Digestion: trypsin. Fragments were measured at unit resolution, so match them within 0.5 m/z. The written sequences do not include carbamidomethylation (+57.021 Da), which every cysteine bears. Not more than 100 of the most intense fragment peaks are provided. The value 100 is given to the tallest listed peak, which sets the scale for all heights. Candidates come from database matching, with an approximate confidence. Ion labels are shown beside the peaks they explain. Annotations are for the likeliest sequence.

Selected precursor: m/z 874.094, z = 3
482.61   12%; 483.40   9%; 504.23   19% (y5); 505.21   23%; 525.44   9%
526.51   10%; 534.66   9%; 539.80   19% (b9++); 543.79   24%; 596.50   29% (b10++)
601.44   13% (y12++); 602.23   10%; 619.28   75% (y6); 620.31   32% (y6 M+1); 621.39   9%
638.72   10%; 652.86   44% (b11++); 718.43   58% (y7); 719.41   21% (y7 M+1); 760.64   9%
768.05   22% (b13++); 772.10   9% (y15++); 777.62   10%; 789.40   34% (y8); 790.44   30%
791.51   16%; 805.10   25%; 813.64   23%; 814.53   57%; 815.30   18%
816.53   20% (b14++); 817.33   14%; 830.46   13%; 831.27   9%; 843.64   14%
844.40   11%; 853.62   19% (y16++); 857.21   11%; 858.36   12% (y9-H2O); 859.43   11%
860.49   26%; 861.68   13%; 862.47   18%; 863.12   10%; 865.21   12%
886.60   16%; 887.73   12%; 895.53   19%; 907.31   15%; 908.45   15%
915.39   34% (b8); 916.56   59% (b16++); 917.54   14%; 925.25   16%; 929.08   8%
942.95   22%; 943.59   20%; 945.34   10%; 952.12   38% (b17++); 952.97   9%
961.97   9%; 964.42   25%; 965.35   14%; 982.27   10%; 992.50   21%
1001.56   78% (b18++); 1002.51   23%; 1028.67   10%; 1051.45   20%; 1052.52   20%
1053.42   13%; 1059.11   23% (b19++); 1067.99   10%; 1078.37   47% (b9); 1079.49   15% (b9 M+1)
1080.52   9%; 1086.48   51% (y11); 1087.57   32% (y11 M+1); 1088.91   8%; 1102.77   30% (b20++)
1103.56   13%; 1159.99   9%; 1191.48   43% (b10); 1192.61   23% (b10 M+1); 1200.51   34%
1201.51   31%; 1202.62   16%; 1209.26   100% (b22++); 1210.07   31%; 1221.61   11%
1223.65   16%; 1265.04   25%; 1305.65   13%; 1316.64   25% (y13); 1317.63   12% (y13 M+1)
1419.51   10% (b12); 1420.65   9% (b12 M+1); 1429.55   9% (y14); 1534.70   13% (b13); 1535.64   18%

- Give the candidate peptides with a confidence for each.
  AVYHDTDIYLLDDPLSAVDSNVGK
Assignment confidence: 0.99

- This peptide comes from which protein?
  ABC-type glutathione-S-conjugate transporter (CGI_10004688, K1PZ06), residues 808 to 831; the same sequence is also encoded elsewhere (other genes: 1).

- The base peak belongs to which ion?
  That's b22++ at m/z 1209.26, in other words the first 22 residues (AVYHDTDIYLLDDPLSAVDSNV), charge 2+.

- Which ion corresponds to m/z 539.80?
  m/z 539.80, ion b9++, the first 9 residues (AVYHDTDIY), charge 2+.

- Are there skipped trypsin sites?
  No, none.